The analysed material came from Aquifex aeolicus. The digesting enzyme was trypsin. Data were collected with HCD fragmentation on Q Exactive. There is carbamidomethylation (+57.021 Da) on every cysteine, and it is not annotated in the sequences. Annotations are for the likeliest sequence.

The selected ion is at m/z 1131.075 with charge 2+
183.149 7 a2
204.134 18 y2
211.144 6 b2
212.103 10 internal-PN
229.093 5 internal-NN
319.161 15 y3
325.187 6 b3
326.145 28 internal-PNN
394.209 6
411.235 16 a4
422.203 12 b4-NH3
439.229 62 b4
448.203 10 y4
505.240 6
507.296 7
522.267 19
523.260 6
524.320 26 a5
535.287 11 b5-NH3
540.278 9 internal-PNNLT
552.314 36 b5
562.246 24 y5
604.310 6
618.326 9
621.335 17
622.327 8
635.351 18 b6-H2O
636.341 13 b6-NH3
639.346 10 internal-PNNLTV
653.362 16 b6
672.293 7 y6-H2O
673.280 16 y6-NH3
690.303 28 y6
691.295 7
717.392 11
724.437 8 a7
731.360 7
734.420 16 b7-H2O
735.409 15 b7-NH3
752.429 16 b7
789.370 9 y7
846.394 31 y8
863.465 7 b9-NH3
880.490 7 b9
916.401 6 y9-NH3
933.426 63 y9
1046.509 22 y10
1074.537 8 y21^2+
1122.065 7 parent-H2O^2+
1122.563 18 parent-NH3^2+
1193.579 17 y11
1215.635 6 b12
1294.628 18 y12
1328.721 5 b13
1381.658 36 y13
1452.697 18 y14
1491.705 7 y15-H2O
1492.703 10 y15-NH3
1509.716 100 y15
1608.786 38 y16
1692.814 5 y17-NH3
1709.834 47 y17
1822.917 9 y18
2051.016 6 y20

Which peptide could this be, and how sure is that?
LPNNLTVGASTFISGVQNEDGK
Confidence in the match: firm, 99%

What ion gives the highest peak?
At m/z 1509.716 the ion is y15, which denotes the last 15 residues (GASTFISGVQNEDGK), charge 1+.

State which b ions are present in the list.
b2, b3, b4, b5, b6, b7, b9, b12 and b13.